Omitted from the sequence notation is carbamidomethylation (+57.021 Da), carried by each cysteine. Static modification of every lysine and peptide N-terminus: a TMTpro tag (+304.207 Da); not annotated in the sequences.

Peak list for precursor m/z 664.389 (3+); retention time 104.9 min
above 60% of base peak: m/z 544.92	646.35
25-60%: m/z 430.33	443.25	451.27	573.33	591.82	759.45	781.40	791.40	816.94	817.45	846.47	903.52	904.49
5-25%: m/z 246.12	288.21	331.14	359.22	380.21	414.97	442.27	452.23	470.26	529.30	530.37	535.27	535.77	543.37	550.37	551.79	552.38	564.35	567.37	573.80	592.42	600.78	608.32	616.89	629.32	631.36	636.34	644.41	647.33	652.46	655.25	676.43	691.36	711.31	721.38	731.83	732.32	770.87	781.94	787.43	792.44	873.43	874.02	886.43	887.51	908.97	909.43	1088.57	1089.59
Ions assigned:
* 246.12 = y2
* 359.22 = y3
* 430.33 = y4
* 529.30 = y5
* 676.43 = y6
* 791.40 = y7
* 1088.57 = y10
* 544.92 = y10(2+)
* 573.33 = y11(2+)
* 616.89 = y12(2+)
* 787.43 = y15(2+)
* 646.35 = b3
* 759.45 = b4
* 846.47 = b5
* 903.52 = b6
* 600.78 = b9(2+)
* 731.83 = b11(2+)
* 781.40 = b12(2+)
* 816.94 = b13(2+)
* 873.43 = b14(2+)
* 908.97 = b15(2+)
* 591.82 = b9-H2O(2+)
* 647.33 = b3+i
* 792.44 = y7+i
* 1089.59 = y10+i
ID: LLDLSGPSLDFVALAR
Est. probability: 99%
Not ruled out: none
Formula: C85[13C]7H152N20[15N]2O26
Intensity explained: 55%
Cleavages seen: 12 of 15
Species: Streptomyces formicae
Precursor neutral mass: 1990.145 Da

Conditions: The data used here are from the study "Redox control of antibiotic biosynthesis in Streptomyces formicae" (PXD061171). Source organism: Streptomyces formicae. Experimental condition: material: whole-cell biomass; medium: SFM agar; time: 5 days growth. Proteins were digested with trypsin. Recorded with CID fragmentation (instrument: Orbitrap Eclipse). MS2 resolution: low (0.5 m/z tolerance).